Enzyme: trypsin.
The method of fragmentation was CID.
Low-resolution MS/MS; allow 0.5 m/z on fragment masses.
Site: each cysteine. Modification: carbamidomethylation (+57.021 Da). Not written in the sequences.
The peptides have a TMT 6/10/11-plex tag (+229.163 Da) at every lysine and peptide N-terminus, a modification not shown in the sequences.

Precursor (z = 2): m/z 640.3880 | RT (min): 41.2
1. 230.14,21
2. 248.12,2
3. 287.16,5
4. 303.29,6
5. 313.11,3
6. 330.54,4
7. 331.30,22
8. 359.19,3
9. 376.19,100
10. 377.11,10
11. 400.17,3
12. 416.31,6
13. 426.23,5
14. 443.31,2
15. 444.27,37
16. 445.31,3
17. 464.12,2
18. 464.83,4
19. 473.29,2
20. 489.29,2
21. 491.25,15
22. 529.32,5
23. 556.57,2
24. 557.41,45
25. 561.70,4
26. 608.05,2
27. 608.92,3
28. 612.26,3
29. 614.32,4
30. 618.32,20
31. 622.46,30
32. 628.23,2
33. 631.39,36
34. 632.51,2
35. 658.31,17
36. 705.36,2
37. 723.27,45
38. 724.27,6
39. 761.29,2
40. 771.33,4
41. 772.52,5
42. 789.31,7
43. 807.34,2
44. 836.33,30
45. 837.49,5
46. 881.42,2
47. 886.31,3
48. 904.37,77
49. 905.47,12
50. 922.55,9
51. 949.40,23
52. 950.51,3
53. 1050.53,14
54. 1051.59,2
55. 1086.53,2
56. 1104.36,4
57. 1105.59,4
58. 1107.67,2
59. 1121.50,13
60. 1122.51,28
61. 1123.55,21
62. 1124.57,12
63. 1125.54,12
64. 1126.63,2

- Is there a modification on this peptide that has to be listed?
  No modifications to list.

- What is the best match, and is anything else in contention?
  TLLTMDK
Match probability: 99%

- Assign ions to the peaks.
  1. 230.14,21 none
2. 248.12,2 none
3. 287.16,5 none
4. 303.29,6 a1
5. 313.11,3 none
6. 330.54,4 none
7. 331.30,22 b1
8. 359.19,3 y1-NH3
9. 376.19,100 y1
10. 377.11,10 y1 isotope
11. 400.17,3 none
12. 416.31,6 a2
13. 426.23,5 b2-H2O
14. 443.31,2 none
15. 444.27,37 b2
16. 445.31,3 b2 isotope
17. 464.12,2 none
18. 464.83,4 none
19. 473.29,2 none
20. 489.29,2 none
21. 491.25,15 y2
22. 529.32,5 a3
23. 556.57,2 none
24. 557.41,45 b3
25. 561.70,4 none
26. 608.05,2 none
27. 608.92,3 none
28. 612.26,3 none
29. 614.32,4 none
30. 618.32,20 none
31. 622.46,30 y3
32. 628.23,2 none
33. 631.39,36 parent-H2O++
34. 632.51,2 none
35. 658.31,17 b4
36. 705.36,2 y4-H2O
37. 723.27,45 y4
38. 724.27,6 y4 isotope
39. 761.29,2 none
40. 771.33,4 b5-H2O
41. 772.52,5 none
42. 789.31,7 b5
43. 807.34,2 none
44. 836.33,30 y5
45. 837.49,5 y5 isotope
46. 881.42,2 none
47. 886.31,3 b6-H2O
48. 904.37,77 b6
49. 905.47,12 b6 isotope
50. 922.55,9 none
51. 949.40,23 y6
52. 950.51,3 y6 isotope
53. 1050.53,14 none
54. 1051.59,2 none
55. 1086.53,2 none
56. 1104.36,4 none
57. 1105.59,4 none
58. 1107.67,2 none
59. 1121.50,13 none
60. 1122.51,28 none
61. 1123.55,21 none
62. 1124.57,12 none
63. 1125.54,12 none
64. 1126.63,2 none